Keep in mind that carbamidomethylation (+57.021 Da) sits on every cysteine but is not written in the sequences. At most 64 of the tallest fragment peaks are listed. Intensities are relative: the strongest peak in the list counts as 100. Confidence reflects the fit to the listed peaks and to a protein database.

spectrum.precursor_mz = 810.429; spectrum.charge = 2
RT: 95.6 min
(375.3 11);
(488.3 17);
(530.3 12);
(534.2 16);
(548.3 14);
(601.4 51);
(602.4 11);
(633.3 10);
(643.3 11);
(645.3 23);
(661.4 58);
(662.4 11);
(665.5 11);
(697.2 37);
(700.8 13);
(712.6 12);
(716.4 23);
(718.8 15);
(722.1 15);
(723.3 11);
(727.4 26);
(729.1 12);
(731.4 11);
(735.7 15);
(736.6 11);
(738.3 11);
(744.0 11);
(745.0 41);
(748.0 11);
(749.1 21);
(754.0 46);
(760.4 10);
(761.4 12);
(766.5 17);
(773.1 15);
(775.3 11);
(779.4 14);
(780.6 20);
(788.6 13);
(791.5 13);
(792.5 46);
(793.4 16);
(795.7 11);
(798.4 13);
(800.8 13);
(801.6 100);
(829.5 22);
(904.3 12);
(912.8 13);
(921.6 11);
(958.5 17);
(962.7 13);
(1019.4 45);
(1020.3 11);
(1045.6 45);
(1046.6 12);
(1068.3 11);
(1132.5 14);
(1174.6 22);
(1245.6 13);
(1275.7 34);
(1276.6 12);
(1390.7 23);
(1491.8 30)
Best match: KTDTESELDLISRL (very high)
Modified residues: none
Formula: C68H118N18O27
Intensity explained: 46%
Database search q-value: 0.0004
Protein match: C-1-tetrahydrofolate synthase, cytoplasmic (MTHFD1, P11586)
Neutral mass: 1618.843 Da
Fragment annotation:
m/z 375.3: y3
m/z 488.3: y4
m/z 601.4: y5
m/z 602.4: y5 iso1
m/z 645.3: b6-NH3
m/z 716.4: y6
m/z 745.0: b13(2+)
m/z 801.6: precursor-H2O(2+)
m/z 829.5: y7
m/z 904.3: b8
m/z 958.5: y8
m/z 1019.4: b9
m/z 1020.3: b9 iso1
m/z 1045.6: y9
m/z 1046.6: y9 iso1
m/z 1132.5: b10
m/z 1174.6: y10
m/z 1245.6: b11
m/z 1275.7: y11
m/z 1276.6: y11 iso1
m/z 1390.7: y12
m/z 1491.8: y13

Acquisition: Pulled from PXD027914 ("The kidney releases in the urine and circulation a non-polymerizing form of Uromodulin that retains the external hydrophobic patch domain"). The specimen is from Homo sapiens. Digestion enzyme: chymotrypsin. The data were collected using CID fragmentation. Expect fragment mass errors of up to 0.5 m/z.